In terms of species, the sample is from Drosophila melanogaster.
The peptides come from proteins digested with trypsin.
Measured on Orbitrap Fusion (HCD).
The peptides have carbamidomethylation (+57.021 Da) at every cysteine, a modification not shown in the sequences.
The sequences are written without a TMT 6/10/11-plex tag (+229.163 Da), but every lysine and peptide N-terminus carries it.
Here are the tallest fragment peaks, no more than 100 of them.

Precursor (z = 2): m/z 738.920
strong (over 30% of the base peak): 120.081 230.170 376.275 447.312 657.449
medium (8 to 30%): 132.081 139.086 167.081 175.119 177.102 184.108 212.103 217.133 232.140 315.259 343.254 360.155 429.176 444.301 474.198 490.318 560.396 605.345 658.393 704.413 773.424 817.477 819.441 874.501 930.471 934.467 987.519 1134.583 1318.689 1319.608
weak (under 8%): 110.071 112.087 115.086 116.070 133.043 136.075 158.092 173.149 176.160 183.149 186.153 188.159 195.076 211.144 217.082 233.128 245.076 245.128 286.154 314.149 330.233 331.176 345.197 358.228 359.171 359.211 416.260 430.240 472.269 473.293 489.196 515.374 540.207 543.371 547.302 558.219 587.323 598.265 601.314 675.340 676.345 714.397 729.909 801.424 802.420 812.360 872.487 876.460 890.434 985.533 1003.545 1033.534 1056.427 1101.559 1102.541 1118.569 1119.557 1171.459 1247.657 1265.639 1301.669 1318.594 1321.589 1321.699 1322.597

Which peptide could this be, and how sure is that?
LTVDDVDNK
Confidence: 99%

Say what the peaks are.
230.170: tag ion | 376.275: y1 | 490.318: y2 | 773.424: b5 | 343.254: b1 | 658.393: b4 | 444.301: b2 | 987.519: b7 | 315.259: a1 | 704.413: y4 | 1134.583: y8 | 819.441: y5 | 934.467: y6 | 605.345: y3 | 802.420: y5-NH3 | 801.424: y5-H2O | 543.371: b3 | 1033.534: y7 | 1101.559: b8 | 515.374: a3 | 872.487: b6 | 473.293: y2-NH3 | 729.909: prec-H2O²⁺

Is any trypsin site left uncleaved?
The peptide contains none.

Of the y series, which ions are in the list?
y1, y2, y3, y4, y5, y6, y7 and y8.